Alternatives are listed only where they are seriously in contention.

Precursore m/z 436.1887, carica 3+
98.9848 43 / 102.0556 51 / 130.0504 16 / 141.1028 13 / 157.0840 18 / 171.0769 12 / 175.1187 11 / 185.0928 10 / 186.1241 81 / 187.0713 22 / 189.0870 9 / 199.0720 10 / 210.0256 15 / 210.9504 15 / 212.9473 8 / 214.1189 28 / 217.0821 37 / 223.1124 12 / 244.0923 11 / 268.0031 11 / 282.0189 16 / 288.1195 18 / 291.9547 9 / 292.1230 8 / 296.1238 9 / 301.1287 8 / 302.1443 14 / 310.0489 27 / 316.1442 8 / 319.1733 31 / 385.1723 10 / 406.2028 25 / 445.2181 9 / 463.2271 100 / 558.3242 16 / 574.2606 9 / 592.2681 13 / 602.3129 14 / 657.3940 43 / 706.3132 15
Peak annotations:
175.1187 → y1
319.1733 → y3
406.2028 → y4
463.2271 → y5
592.2681 → y6
706.3132 → y8
217.0821 → b2
288.1195 → b3
385.1723 → b4
302.1443 → y3-NH3
445.2181 → y5-H2O
223.1124 → y5-H2O++
574.2606 → y6-H2O
316.1442 → y7-H2O++
199.0720 → b2-H2O
189.0870 → a2
244.0923 → internal-EGG
102.0556 → Imm-E
Proposed peptide: TDAPSEGGEGSGSR
Reliability: almost certain, 99%
Mods: none
Formula: C49H79N17O25
Theoretical neutral mass: 1305.5433 Da
Explained intensity: 47%
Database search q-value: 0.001

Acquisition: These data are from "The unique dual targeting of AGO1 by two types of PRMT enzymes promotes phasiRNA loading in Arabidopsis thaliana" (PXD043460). The sample originates from Arabidopsis thaliana. Recorded for this sample: extract: in-gel trypsin digest. Protease: trypsin. The instrument used was Q Exactive.